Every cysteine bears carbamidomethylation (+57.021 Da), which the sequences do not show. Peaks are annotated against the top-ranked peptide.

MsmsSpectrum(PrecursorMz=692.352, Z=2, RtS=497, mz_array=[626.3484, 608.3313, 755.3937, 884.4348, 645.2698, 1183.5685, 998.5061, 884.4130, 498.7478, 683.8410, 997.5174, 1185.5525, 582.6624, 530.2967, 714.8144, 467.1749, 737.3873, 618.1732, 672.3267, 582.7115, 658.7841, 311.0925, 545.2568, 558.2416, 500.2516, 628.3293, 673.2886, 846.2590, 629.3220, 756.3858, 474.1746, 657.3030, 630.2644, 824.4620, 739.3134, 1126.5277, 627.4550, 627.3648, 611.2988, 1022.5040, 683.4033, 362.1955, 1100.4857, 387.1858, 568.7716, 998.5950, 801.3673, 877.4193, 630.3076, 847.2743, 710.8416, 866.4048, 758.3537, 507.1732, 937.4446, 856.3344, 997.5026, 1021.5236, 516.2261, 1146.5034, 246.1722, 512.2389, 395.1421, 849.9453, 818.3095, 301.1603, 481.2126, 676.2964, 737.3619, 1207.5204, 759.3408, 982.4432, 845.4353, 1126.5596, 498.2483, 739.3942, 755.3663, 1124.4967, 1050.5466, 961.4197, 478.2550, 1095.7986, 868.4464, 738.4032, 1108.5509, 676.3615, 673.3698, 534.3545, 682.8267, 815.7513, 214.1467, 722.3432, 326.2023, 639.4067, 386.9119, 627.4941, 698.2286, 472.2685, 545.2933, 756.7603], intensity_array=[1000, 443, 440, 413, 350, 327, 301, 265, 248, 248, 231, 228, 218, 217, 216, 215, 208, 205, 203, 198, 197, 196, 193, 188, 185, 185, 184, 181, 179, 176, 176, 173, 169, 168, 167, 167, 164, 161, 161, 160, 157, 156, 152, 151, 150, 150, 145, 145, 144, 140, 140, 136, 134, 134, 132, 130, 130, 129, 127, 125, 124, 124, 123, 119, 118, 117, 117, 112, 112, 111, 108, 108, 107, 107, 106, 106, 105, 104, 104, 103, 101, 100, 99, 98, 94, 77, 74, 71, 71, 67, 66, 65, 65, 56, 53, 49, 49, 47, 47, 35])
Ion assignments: 626.3484 y_6, 755.3937 y_7, 884.4348 y_8, 997.5174 y_9, 1126.5596 y_10, 387.1858 b_4, 758.3537 b_7, 737.3873 y_7-H2O, 1108.5509 y_10-H2O, 611.2988 b_6-H2O, 683.8410 parent-NH3++
First choice: SIGEIEEPPGEVK (99%)
Mods: none
Theoretical neutral mass: 1382.6929 Da
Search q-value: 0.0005

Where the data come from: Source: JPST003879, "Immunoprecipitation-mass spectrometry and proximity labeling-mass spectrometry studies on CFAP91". The sample is from Mus musculus. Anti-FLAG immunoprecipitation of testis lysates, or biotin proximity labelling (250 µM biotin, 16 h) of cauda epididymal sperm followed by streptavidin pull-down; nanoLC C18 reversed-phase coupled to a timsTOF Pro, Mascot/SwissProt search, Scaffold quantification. Sample conditions: method: nanoLC-MS/MS, timsTOF Pro. The proteins were cleaved with trypsin.